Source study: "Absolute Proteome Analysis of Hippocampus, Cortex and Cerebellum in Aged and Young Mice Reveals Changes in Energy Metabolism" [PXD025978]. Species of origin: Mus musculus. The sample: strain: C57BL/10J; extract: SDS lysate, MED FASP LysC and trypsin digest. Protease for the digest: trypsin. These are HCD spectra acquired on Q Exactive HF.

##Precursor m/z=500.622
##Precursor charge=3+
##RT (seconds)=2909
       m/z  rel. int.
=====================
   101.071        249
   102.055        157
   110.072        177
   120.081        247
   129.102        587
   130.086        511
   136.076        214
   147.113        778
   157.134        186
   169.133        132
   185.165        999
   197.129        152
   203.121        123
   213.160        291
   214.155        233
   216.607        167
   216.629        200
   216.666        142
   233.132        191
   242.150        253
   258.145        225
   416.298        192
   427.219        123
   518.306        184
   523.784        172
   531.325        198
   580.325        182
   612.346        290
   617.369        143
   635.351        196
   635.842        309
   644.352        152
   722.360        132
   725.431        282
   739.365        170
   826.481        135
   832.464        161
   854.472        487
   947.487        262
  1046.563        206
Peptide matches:
1. VLQIVDNTVSRQK, 99%
Calculated monoisotopic mass: 1498.8467 Da
Share of listed intensity explained: 60%
Source protein: Zinc finger E-box-binding homeobox 2 (Zeb2, Q9R0G7)
Residues: 463-475
Species: Mus musculus
Neutral mass: 1498.844 Da
Residues the ladder does not order: V1-L2, N7-T8, S10-Q12
Fragment annotation: y1 (147.11), y4 (518.31), y5 (617.37), y7 (832.46), y8 (947.49), y9 (1046.56), y9^2 (523.78), y10^2 (580.33), y11^2 (644.35), b2 (213.16), y1-H2O (129.10), y1-NH3 (130.09), y2-NH3 (258.15), y11-H2O^2 (635.35), y11-NH3^2 (635.84), a2 (185.17), internal LQ-CO (214.16), internal LQ (242.15), immonium Q (101.07)